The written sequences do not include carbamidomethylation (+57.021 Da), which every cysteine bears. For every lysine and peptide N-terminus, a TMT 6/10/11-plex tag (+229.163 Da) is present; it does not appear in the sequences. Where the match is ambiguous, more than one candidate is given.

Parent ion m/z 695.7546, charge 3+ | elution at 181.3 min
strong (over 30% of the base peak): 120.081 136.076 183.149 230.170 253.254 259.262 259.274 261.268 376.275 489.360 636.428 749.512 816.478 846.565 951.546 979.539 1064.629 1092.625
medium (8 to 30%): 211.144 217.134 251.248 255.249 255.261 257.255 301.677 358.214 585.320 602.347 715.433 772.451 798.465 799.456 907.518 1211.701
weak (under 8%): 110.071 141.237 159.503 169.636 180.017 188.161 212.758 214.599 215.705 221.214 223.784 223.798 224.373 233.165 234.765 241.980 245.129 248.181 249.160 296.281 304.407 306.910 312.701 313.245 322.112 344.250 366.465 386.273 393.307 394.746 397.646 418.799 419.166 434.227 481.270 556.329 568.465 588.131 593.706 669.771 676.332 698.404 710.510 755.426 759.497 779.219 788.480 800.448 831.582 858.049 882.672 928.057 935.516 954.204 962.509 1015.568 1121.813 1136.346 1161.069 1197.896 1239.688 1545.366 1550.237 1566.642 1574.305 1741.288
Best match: RTDLTYIFPLFLK (99%)
PTMs: only the fixed ones; Calculated mass: 2084.2440 Da; Precursor error: -1.0 ppm; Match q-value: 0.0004; From protein: Dynein heavy chain, axonemal (MGAL_10B085544, A0A8B6FT09); Residues: 4603-4615; Stretches of unproven order: T2-D3
Identified fragments: {"120.08": "F immonium", "136.08": "Y immonium", "183.15": "internal-PL-CO", "211.14": "internal-PL", "217.13": "internal-FP-CO", "230.17": "tag ion", "245.13": "internal-FP", "301.68": "b(3)^2", "358.21": "internal-IFP", "376.28": "y(1)", "386.27": "b(1)", "481.27": "b(6)-H2O^2", "489.36": "y(2)", "585.32": "b(3)-NH3", "602.35": "b(3)", "636.43": "y(3)", "698.40": "b(4)-NH3", "715.43": "b(4)", "749.51": "y(4)", "788.48": "a(5)", "798.47": "b(5)-H2O", "799.46": "b(5)-NH3", "816.48": "b(5)", "846.57": "y(5)", "951.55": "a(6)", "962.51": "b(6)-NH3", "979.54": "b(6)", "1064.63": "a(7)", "1092.63": "b(7)", "1211.70": "a(8)", "1239.69": "b(8)"}

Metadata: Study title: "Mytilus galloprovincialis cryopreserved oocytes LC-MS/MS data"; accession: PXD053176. The sample was taken from Mytilus galloprovincialis. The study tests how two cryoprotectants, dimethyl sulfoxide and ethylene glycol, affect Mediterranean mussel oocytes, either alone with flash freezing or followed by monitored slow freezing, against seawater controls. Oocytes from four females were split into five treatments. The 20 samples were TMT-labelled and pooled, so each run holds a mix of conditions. Proteins were digested with trypsin. Data were collected on LTQ Orbitrap Elite.